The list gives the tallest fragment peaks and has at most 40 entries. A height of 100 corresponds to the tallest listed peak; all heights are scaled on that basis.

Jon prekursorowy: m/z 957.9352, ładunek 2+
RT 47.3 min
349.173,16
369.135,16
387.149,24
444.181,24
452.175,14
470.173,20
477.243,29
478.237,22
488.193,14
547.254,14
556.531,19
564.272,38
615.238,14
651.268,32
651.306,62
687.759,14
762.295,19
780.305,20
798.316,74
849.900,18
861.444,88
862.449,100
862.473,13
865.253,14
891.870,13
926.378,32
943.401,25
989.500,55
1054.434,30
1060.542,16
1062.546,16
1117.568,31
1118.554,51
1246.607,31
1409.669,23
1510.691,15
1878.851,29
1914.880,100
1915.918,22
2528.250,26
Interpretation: DTTSTYEGAQPLSSQSSR
Probability correct: 99%
Other possibilities: none found
Modifications: none; Chemical formula: C77H123N23O34; Share of listed intensity explained: 59%; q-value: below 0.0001; Taxon: Schizosaccharomyces pombe; Residues the ladder does not order: D1-T2, T3-T5, P11-L12, Q15-R18
Labelled peaks: 1914.880 is parent | 861.444 is y8 | 798.316 is b7 | 651.306 is y6 | 989.500 is y9 | 564.272 is y5 | 651.268 is b6-H2O | 926.378 is b9 | 1246.607 is y12 | 1117.568 is y11 | 1054.434 is b10 | 477.243 is y4 | 387.149 is b4-H2O | 1409.669 is y13 | 780.305 is b7-H2O | 849.900 is y16²⁺ | 1060.542 is y10 | 547.254 is y5-NH3 | 488.193 is b5-H2O

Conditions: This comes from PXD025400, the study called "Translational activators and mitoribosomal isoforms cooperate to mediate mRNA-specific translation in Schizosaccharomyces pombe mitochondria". In terms of species, the sample is from Schizosaccharomyces pombe 927. Sample details: material: mitochondria; extract: anti-cMyc immunoprecipitate. Digestion was done with trypsin. The mass spectrometer was timsTOF Pro.